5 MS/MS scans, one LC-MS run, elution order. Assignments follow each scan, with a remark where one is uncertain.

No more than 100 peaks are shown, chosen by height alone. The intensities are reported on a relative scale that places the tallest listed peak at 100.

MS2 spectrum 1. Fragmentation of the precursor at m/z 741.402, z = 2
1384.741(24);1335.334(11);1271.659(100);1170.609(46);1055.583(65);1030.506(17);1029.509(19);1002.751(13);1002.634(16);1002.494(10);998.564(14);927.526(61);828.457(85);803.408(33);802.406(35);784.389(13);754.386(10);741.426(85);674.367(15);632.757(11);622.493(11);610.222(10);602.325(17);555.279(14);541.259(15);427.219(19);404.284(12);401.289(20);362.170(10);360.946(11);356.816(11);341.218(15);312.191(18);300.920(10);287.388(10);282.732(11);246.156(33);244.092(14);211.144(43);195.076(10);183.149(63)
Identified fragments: y12 at 1271.659 | y7 at 828.457 | y10 at 1055.583 | a2 at 183.149 | y8 at 927.526 | y11 at 1170.609 | b2 at 211.144 | y13 at 1384.741 | y3 at 401.289 | b4 at 427.219 | b3 at 312.191 | y9 at 998.564 | internal QD at 244.092 | b6 at 555.279
Call: PLTDGAVSPQDILR (99%)

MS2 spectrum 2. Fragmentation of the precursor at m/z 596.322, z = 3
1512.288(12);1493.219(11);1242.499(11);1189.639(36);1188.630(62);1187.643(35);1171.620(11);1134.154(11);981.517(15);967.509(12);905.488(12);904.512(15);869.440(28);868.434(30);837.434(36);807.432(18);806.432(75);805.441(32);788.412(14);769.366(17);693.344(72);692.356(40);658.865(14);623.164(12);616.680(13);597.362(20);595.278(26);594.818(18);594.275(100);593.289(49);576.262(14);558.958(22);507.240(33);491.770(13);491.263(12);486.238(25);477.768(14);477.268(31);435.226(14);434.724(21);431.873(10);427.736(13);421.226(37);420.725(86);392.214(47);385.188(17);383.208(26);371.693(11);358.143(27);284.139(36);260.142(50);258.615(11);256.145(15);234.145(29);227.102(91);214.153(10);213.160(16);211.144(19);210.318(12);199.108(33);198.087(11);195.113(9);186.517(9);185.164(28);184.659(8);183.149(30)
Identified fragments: y6 at 594.275 | y8 at 806.432 | y7 at 693.344 | y11 at 1188.630 | y4 at 392.214 | y15^2 at 837.434 | y11 13C at 1189.639 | y5 at 507.240 | a2 at 183.149 | y2 at 234.145 | internal PEM at 358.143 | y6 13C at 595.278 | internal PWV at 383.208 | internal PEMK at 486.238 | b2 at 211.144 | y8 13C at 807.432 | internal PEMKPW at 769.366 | b8 at 981.517 | y12^2 at 658.865 | y6-H2O at 576.262 | y8-H2O at 788.412 | b8^2 at 491.263 | y9 at 905.488 | y11-NH3 at 1171.620
Call: IPEMKPWVIVSN(+0.98)GTSK (90%)

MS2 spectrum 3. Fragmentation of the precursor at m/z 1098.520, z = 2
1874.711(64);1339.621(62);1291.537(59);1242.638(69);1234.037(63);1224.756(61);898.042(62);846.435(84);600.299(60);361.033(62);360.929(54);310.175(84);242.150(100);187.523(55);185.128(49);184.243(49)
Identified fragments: b3 at 242.150 | y2 at 310.175 | y6 at 846.435 | b2 at 185.128
Call: LAGMTGTAETEASEFFEIYK isolated at M+1 (60%)

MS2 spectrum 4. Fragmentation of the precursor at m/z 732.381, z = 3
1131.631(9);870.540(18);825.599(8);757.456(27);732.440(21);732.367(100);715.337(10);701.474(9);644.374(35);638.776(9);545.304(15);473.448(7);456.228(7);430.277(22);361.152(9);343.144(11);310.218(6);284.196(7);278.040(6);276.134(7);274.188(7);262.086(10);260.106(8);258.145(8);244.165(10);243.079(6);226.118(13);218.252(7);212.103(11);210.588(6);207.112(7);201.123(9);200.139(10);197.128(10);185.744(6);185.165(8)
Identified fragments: y6 at 644.374 | y7 at 757.456 | y4 at 430.277 | y8 at 870.540 | y5 at 545.304 | b3-H2O at 343.144 | internal NM(+15.99) at 262.086 | b3 at 361.152 | b2 at 260.106 | y2 at 274.188 | b4-H2O at 456.228 | b2-NH3 at 243.079
Call: MQTIYADGIANM(+15.99)LLVDGVVR (90%)

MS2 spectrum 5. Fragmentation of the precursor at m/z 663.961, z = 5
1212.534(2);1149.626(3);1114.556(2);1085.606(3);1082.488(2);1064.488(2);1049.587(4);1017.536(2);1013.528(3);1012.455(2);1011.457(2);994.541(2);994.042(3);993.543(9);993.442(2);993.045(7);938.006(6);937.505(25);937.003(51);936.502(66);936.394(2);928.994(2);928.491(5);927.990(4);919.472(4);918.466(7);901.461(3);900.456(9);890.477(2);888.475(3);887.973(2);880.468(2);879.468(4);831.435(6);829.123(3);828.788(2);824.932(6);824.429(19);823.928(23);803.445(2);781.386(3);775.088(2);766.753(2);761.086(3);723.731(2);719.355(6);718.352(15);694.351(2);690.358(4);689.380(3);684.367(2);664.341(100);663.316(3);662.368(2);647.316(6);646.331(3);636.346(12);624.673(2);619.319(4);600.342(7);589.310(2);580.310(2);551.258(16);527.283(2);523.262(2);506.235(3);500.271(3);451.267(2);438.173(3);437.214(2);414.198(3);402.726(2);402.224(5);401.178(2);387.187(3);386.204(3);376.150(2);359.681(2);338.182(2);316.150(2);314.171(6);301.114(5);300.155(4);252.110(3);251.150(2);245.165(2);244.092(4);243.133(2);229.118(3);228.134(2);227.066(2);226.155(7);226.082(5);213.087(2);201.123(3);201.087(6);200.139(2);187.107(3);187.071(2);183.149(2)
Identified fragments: y16^2 at 936.502 | y16^2 13C at 937.003 | y16^2 13C2 at 937.505 | y14^2 at 823.928 | y14^2 13C at 824.429 | b6 at 718.352 | b8-H2O at 900.456 | y17^2 13C at 993.543 | y17^2 at 993.045 | internal PK at 226.155 | b8 at 918.466 | y16^2 13C3 at 938.006 | y14^2 13C2 at 824.932 | internal EA at 201.087 | b7 at 831.435 | b6 13C at 719.355 | internal EAL at 314.171 | y16-NH3^2 13C at 928.491 | internal NE-H2O at 226.082 | a6 at 690.358 | y16-NH3^2 at 927.990 | internal NE at 244.092 | b8 13C at 919.472 | y18^2 at 1049.587 | internal VEA at 300.155 | y15-NH3^2 at 879.468 | y15^2 13C at 888.475 | internal SVEA at 387.187 | internal VE at 229.118 | y17^2 13C2 at 994.042 | y22^3 13C at 829.123 | y11^2 at 689.380 | b8-H2O 13C at 901.461 | y20^2 at 1149.626 | internal LS at 201.123 | internal SV at 187.107 | y6 at 781.386 | b9-H2O^2 at 500.271 | y17^2 13C3 at 994.541 | y3 at 451.267 | y15^2 at 887.973 | y20^3 at 766.753 | b9 at 1017.536 | y4 at 580.310 | b6^2 at 359.681 | y22^3 at 828.788 | y16^3 at 624.673 | y2 at 338.182 | a8 at 890.477 | internal RDE at 401.178 | y16-NH3^2 13C2 at 928.994 | internal EL at 243.133 | internal SVE at 316.150 | b5 at 589.310 | a7 at 803.445 | y5 at 694.351
Call: GFLRDELSVEALIPKPGDRLDLVSNELYR isolated at M+1 (99%)

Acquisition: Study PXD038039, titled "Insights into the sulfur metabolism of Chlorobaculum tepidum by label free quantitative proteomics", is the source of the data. Source organism: Chlorobaculum tepidum TLS. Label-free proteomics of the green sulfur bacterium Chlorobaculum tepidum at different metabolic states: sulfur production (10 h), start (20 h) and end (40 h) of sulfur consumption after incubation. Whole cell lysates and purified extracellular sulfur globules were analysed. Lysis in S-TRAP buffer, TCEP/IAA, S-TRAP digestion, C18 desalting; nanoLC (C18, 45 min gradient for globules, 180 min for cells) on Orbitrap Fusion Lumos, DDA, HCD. Recorded for this sample: material: whole cell lysate; time: 40 hours post incubation. The digest was prepared with trypsin. Fragmentation type: HCD.